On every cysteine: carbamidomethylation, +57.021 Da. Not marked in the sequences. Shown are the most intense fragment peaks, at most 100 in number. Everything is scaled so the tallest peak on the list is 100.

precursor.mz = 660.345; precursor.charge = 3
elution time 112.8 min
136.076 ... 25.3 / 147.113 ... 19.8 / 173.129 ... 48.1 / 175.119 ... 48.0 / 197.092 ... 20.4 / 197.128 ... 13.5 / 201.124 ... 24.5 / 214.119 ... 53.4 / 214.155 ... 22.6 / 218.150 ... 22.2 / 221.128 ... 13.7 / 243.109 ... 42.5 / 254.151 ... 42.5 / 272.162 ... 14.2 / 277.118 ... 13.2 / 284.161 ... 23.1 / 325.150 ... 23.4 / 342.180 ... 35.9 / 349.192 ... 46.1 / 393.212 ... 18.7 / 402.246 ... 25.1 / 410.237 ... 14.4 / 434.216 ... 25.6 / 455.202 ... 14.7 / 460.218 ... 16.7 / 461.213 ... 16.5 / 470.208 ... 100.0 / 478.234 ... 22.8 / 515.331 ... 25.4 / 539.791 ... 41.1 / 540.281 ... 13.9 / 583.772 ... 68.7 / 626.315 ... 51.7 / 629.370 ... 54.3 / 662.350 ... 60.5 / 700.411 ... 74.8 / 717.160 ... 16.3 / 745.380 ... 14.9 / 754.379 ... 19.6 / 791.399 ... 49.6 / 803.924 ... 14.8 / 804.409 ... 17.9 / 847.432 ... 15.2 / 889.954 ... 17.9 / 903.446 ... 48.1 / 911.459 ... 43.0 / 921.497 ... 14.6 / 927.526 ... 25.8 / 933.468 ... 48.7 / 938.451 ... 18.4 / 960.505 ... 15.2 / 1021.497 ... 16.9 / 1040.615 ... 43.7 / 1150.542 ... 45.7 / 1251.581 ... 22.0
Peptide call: LSTAVSNLDINIANILNR + a calcium ion in place of two protons (+37.947 Da) (site open)
Match confidence: 90%
Runners-up: none close
Protein match: D-3-phosphoglycerate dehydrogenase (IGS65_000500, A0AAX1K2S6); Organism: Streptococcus mutans
Matched peaks: {"a2+": 173.129, "y1+": 175.119, "b2+": 201.124, "TAV-H2O internal": 254.151, "TAV internal": 272.162, "b3-H2O+": 284.161, "y3+": 402.246, "y4+": 515.331, "y5+": 629.370, "y6+": 700.411, "y13-H2O++": 745.380, "y13++": 754.379, "y14++": 803.924, "y16++": 889.954, "y8+": 927.526, "y17++": 933.468, "y9+": 1040.615}

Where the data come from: The sample analysed here came from Streptococcus mutans serotype C. The sample: material: cytoplasmic membrane; medium: Terleckyj defined medium; genotype: sfp deletion. Peptides were generated by digestion with trypsin. Note that the instrument was Q Exactive HF.